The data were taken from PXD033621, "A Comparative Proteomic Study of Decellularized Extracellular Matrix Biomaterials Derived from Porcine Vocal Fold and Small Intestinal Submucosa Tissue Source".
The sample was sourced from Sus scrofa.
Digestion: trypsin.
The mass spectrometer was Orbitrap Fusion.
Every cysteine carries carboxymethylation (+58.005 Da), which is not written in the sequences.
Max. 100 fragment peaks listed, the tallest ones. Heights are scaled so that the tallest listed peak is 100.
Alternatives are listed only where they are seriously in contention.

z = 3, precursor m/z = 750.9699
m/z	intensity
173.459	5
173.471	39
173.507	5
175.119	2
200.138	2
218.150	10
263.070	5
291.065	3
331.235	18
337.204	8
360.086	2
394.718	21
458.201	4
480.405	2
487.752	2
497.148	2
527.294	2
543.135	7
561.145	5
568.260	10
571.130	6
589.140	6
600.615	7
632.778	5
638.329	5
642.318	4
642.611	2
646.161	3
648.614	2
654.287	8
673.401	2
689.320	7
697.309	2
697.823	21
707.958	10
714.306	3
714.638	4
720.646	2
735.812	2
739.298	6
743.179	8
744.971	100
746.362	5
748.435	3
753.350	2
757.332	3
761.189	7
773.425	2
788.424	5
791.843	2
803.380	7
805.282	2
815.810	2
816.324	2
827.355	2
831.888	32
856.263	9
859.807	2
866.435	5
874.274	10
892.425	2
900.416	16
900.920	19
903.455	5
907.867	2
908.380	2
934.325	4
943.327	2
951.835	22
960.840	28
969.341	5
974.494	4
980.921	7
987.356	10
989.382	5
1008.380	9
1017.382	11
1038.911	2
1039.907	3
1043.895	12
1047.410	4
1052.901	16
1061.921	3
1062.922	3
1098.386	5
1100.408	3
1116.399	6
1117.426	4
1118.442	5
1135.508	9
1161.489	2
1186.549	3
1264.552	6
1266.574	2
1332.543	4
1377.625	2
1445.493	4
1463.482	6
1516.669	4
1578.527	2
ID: ECCHGDLLECADDRADLAK, 0.99
Modifications: only the fixed ones
Monoisotopic mass: 2249.8875 Da
Error: +0.2 ppm
Intensity explained: 71%
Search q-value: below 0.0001
Measured neutral mass: 2249.888 Da
Order not fixed by the main ion series: R14-D16
Marked peaks: 200.138 [y(2)-H2O]; 218.150 [y(2)]; 263.070 [a(2)]; 291.065 [b(2)]; 331.235 [y(3)]; 337.204 [y(6)²⁺]; 394.718 [y(7)²⁺]; 458.201 [internal ADDR]; 487.752 [y(9)²⁺]; 561.145 [a(4)]; 568.260 [y(10)²⁺]; 571.130 [b(4)-H2O]; 589.140 [b(4)]; 600.615 [y(16)³⁺]; 632.778 [y(11)²⁺]; 646.161 [b(5)]; 654.287 [y(17)³⁺]; 673.401 [y(6)]; 689.320 [y(12)²⁺]; 707.958 [y(18)³⁺]; 743.179 [b(6)-H2O]; 744.971 [parent-H2O³⁺]; 761.189 [b(6)]; 788.424 [y(7)]; 803.380 [y(14)²⁺]; 831.888 [y(15)²⁺]; 856.263 [b(7)-H2O]; 874.274 [b(7)]; 900.416 [y(16)²⁺]; 900.920 [y(16)²⁺ iso1]; 903.455 [y(8)]; 951.835 [b(16)-H2O²⁺]; 960.840 [b(16)²⁺]; 969.341 [b(8)-H2O]; 974.494 [y(9)]; 980.921 [y(17)²⁺]; 987.356 [b(8)]; 1008.380 [b(17)-H2O²⁺]; 1017.382 [b(17)²⁺]; 1043.895 [b(18)-H2O²⁺]; 1052.901 [b(18)²⁺]; 1098.386 [b(9)-H2O]; 1116.399 [b(9)]; 1135.508 [y(10)]; 1264.552 [y(11)]; 1377.625 [y(12)]; 1463.482 [b(12)]